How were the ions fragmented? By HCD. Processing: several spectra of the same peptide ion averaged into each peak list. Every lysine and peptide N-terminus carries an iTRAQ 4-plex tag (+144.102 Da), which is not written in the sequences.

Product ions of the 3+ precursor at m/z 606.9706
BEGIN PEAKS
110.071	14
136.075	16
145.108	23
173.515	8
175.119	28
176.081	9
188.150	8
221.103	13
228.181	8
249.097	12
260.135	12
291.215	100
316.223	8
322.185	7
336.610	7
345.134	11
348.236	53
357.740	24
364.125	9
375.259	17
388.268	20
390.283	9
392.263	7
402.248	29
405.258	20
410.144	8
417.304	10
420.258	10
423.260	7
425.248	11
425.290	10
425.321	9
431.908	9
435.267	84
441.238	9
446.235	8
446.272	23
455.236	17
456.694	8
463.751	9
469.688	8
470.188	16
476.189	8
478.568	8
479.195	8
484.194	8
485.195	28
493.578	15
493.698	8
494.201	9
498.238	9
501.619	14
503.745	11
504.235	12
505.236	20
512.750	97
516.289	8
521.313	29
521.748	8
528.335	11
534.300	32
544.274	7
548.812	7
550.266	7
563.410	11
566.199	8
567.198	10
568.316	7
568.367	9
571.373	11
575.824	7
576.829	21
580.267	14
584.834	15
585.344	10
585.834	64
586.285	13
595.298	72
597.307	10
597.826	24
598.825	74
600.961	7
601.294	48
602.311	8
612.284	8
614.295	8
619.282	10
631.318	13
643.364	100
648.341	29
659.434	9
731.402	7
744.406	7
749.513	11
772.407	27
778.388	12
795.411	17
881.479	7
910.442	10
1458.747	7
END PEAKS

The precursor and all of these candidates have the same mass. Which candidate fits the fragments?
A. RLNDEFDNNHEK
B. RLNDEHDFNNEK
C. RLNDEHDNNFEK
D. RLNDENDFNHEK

Best fit: B

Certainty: high
What each peak is: 291.22 [y1], 420.26 [y2], 534.30 [y3], 648.34 [y4], 795.41 [y5], 910.44 [y6], 528.34 [b3], 643.36 [b4], 322.19 [b4++], 772.41 [b5], 455.24 [b6++], 512.75 [b7++], 586.29 [b8++], 402.25 [y2-H2O], 516.29 [y3-H2O], 631.32 [y4-NH3], 778.39 [y5-NH3], 446.24 [b6-H2O++], 503.75 [b7-H2O++], 504.24 [b7-NH3++], 744.41 [a5], 600.96 [prec-H2O+++], 601.29 [prec-NH3+++], 110.07 [immonium H], 145.11 [tag ion]